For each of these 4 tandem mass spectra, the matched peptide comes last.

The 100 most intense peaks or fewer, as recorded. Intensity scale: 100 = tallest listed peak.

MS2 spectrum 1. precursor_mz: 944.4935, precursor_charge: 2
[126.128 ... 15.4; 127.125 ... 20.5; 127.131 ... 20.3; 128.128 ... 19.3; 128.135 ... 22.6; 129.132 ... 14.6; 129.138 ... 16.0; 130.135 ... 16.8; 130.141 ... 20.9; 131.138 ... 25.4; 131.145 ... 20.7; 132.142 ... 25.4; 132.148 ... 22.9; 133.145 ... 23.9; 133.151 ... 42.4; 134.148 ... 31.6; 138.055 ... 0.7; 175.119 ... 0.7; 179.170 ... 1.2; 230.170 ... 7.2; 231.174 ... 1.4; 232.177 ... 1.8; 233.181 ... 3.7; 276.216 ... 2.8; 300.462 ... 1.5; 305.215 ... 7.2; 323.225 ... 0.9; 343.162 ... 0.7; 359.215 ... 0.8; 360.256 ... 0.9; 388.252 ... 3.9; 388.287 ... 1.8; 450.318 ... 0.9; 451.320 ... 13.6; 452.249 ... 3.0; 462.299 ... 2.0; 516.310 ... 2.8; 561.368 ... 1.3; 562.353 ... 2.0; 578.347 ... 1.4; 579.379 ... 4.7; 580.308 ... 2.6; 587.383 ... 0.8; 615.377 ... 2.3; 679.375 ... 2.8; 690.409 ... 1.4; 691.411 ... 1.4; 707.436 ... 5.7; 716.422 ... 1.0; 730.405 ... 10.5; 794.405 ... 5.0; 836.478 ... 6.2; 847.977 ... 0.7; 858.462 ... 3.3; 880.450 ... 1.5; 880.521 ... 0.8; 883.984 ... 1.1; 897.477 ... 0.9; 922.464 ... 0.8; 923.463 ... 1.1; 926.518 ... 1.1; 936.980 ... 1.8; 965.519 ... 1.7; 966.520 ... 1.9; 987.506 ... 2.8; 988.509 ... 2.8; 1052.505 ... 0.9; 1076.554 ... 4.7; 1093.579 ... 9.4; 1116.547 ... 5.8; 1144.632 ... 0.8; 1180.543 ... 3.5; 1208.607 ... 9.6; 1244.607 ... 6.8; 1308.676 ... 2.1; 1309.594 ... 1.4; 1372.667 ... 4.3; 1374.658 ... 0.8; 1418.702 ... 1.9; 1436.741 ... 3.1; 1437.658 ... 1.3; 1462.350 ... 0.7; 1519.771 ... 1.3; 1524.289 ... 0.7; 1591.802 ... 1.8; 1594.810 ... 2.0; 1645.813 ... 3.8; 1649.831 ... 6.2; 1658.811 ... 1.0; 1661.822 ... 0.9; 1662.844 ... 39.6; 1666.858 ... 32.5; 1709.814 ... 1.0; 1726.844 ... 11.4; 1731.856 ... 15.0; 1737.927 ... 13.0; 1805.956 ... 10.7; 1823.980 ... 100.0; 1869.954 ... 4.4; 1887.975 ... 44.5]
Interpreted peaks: 133.15: tag reporter, 134.15: tag reporter, 131.14: tag reporter, 132.14: tag reporter, 133.15: tag reporter, 132.15: tag reporter, 128.14: tag reporter, 130.14: tag reporter, 131.15: tag reporter, 127.13: tag reporter, 127.13: tag reporter, 128.13: tag reporter, 130.14: tag reporter, 129.14: tag reporter, 126.13: tag reporter, 129.13: tag reporter, 451.32: y1, 730.41: b4-CH4SO, 1208.61: y7, 1093.58: y6, 305.22: cleaved tag, 1244.61: b8-CH4SO, 836.48: y4, 1116.55: b7-CH4SO, 707.44: y3, 794.41: b4, 579.38: y2, 1076.55: y6-NH3, 1372.67: b9-CH4SO, 1180.54: b7, 858.46: b5-CH4SO, 452.25: b1, 516.31: b2-CH4SO, 988.51: b6-CH4SO iso1, 987.51: b6-CH4SO, 679.38: b3, 580.31: b2, 615.38: b3-CH4SO, 562.35: y2-NH3, 966.52: y5 iso1, 1418.70: y9-NH3, 965.52: y5, 691.41: y3-NH3 iso1, 690.41: y3-NH3, 561.37: y2-H2O, 923.46: b5 iso1, 922.46: b5
Possible sequences:
1) (+304.21)-M(+15.99)QVDQEEQQK(+304.21) isolated at M+1 | very high

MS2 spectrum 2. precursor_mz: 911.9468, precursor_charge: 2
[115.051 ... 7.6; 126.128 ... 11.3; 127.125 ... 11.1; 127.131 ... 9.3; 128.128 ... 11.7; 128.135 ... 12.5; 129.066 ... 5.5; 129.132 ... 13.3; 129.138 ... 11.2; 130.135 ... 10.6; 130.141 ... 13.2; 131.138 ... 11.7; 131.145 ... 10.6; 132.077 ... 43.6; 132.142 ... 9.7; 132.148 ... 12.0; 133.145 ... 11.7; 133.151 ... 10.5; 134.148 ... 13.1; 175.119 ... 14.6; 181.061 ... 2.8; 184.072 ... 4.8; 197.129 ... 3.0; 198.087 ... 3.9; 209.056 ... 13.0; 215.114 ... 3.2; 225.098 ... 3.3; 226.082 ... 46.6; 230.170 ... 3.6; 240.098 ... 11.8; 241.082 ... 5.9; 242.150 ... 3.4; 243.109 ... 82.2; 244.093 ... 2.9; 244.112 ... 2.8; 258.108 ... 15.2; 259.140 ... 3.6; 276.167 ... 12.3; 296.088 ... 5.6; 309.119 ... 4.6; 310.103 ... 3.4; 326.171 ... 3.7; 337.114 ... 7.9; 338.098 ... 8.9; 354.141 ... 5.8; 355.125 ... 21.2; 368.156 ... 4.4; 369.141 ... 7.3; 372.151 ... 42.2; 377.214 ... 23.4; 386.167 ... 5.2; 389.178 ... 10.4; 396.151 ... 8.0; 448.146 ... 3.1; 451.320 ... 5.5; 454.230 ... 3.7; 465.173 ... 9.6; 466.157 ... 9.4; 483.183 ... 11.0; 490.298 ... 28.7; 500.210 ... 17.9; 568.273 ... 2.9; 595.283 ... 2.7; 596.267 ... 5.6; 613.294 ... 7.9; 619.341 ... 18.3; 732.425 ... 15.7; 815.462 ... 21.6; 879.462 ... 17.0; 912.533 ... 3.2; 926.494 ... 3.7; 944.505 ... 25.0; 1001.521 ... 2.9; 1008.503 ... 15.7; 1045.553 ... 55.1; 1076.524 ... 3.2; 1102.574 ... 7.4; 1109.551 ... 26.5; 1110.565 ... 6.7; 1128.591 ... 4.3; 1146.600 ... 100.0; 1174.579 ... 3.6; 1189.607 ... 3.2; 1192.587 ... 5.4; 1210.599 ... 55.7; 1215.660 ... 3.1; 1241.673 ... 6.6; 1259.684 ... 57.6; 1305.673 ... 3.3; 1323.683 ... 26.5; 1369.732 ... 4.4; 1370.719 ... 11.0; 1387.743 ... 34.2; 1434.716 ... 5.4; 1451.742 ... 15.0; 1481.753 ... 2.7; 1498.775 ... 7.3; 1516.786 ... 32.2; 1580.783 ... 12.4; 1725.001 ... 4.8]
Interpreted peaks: 1146.60: y10-CH4SO, 243.11: b2, 1259.68: y11-CH4SO, 1210.60: y10, 1045.55: y9-CH4SO, 226.08: b2-NH3, 372.15: b3, 1387.74: y12-CH4SO, 1516.79: y13-CH4SO, 490.30: y4, 1109.55: y9, 1323.68: y11, 944.51: y8-CH4SO, 377.21: y3, 815.46: y7-CH4SO, 355.13: b3-NH3, 619.34: y5, 500.21: b4, 879.46: y7, 732.43: y6, 1008.50: y8, 258.11: int. QE, 1451.74: y12, 175.12: y1, 129.13: tag reporter, 130.14: tag reporter, 134.15: tag reporter, 128.14: tag reporter, 1580.78: y13, 276.17: y2, 132.15: tag reporter, 240.10: int. QE-H2O, 133.15: tag reporter, 131.14: tag reporter, 128.13: tag reporter, 126.13: tag reporter, 129.14: tag reporter, 127.13: tag reporter, 483.18: b4-NH3, 131.15: tag reporter, 130.14: tag reporter, 133.15: tag reporter, 132.14: tag reporter, 127.13: tag reporter, 613.29: b5, 354.14: b3-H2O, 596.27: b5-NH3, 1192.59: y10-H2O, 1434.72: y12-NH3, 386.17: int. QEQ, 368.16: int. QEQ-H2O, 259.14: y2-NH3, 242.15: int. QL, 1305.67: y11-H2O, 225.10: b2-H2O, 215.11: a2, 244.11: b2 iso1, 595.28: b5-H2O
Possible sequences:
1) NQEQLTTEM(+15.99)LELTTR | very high

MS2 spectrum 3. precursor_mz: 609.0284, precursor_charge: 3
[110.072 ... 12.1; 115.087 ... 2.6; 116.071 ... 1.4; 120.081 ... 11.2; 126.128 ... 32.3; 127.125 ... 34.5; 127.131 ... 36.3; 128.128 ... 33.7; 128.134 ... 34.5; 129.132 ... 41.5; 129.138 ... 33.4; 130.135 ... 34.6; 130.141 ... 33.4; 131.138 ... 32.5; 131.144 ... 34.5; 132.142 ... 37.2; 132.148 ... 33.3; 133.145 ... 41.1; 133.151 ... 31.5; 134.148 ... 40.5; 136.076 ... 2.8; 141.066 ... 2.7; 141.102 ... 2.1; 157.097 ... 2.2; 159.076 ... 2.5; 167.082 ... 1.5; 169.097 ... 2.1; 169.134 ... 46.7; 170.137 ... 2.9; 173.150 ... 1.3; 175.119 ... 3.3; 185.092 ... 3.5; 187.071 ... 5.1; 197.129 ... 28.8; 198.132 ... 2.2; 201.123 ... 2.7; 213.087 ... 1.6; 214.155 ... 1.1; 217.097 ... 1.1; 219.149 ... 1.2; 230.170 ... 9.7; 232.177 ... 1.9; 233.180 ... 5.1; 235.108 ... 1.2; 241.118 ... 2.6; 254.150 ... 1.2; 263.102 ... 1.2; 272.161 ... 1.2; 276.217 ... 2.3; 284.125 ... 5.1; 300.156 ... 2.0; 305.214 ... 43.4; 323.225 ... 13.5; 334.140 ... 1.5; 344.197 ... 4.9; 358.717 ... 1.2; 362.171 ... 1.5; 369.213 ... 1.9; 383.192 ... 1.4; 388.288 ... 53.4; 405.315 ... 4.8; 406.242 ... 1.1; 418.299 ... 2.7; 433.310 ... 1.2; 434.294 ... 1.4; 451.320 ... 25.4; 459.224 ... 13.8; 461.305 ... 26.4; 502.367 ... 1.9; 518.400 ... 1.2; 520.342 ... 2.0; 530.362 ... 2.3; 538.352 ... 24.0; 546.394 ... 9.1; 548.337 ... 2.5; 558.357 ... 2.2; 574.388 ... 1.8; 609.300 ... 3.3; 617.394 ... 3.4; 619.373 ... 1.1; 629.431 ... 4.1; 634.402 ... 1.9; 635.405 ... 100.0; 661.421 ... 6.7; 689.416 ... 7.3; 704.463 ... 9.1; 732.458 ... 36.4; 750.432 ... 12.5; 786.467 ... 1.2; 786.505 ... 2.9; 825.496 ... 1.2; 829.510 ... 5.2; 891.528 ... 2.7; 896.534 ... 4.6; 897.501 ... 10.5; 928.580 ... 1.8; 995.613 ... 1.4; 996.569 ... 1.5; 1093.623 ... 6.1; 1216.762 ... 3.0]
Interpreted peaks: 635.41: y3, 305.21: cleaved tag, 129.13: tag reporter, 133.15: tag reporter, 134.15: tag reporter, 132.14: tag reporter, 732.46: b4, 127.13: tag reporter, 130.14: tag reporter, 131.14: tag reporter, 128.13: tag reporter, 127.13: tag reporter, 128.13: tag reporter, 129.14: tag reporter, 130.14: tag reporter, 132.15: tag reporter, 131.14: tag reporter, 126.13: tag reporter, 133.15: tag reporter, 451.32: y1, 538.35: y2, 459.22: int. PVFD, 750.43: y4, 120.08: imm F, 897.50: y5, 704.46: a4, 661.42: int. DIK(+304.21), 1093.62: y7, 829.51: b5, 187.07: b2, 344.20: int. PVF, 629.43: int. K(+304.21)PV, 617.39: y3-H2O, 159.08: a2, 520.34: y2-H2O, 300.16: b3, 928.58: b6, 996.57: y6, 362.17: int. VFD, 434.29: y1-NH3, 433.31: y1-H2O, 272.16: a3
Possible sequences:
1) ADIK(+304.21)PVFDPSK(+304.21) | very high

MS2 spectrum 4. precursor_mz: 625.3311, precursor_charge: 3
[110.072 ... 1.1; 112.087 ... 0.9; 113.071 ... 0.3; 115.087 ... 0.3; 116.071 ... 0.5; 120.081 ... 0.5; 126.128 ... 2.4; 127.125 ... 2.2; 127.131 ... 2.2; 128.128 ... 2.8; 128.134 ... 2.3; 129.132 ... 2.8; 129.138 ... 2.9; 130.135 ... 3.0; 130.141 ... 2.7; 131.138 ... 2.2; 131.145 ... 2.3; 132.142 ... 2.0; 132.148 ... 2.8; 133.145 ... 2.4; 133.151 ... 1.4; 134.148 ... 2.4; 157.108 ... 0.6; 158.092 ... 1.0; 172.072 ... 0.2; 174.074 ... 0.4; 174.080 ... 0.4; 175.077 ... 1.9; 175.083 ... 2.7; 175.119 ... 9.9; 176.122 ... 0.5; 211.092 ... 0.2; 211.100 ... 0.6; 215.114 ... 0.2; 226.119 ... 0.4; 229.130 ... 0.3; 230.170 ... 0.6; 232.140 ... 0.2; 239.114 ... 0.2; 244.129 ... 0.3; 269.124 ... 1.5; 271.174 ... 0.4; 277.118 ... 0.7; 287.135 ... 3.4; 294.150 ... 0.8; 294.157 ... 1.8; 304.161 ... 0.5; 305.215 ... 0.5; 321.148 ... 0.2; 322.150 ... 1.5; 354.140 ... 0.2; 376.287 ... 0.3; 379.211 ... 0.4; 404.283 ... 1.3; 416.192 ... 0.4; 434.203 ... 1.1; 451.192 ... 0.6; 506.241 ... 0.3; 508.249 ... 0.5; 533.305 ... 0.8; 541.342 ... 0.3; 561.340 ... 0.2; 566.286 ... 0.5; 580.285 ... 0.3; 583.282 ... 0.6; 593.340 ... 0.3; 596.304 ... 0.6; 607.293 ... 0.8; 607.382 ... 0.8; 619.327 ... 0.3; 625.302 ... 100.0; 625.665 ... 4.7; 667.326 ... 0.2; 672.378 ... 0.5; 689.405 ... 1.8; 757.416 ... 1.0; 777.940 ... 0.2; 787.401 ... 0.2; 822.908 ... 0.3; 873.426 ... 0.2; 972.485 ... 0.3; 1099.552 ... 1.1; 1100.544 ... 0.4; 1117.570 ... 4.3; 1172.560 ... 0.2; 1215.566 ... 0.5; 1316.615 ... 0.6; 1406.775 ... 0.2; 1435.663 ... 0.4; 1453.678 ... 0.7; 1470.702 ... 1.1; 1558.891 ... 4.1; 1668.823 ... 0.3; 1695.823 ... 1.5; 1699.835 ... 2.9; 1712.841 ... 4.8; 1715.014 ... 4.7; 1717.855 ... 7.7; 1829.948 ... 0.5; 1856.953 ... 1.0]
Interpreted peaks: 175.12: y1, 1117.57: y10, 130.14: tag reporter, 129.14: tag reporter, 132.15: tag reporter, 129.13: tag reporter, 128.13: tag reporter, 130.14: tag reporter, 126.13: tag reporter, 133.15: tag reporter, 134.15: tag reporter, 128.13: tag reporter, 131.15: tag reporter, 127.13: tag reporter, 127.13: tag reporter, 131.14: tag reporter, 132.14: tag reporter, 689.41: y6, 133.15: tag reporter, 404.28: b1, 1470.70: y13, 110.07: imm H, 1099.55: y10-H2O, 158.09: y1-NH3, 757.42: b4, 112.09: imm R-NH3, 533.31: y5, 1453.68: y13-NH3, 157.11: y1-H2O, 1316.62: y12-NH3, 305.22: cleaved tag, 176.12: y1 iso1, 672.38: y6-NH3, 1215.57: y11-NH3, 379.21: b4++, 271.17: b2++, 376.29: a1, 619.33: p-H2O+++, 541.34: b2, 972.49: y9-NH3, 232.14: y2, 215.11: y2-NH3, 354.14: int. HTD, 787.40: y7-NH3, 667.33: y12++
Possible sequences:
1) (+304.21)-VHTDQNAN(+0.98)RSTLGR | very high

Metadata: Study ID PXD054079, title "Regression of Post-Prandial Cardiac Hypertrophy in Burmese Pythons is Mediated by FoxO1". The sample analysed here came from Python bivittatus. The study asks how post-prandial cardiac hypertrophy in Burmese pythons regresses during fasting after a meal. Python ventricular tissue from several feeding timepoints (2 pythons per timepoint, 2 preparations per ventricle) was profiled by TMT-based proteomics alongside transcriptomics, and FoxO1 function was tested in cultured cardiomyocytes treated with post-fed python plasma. Peptides were generated by digestion with trypsin. Mass spectrometer: Q Exactive HF-X. Where isotope peaks gave a fragment's charge, it was converted to its singly charged m/z.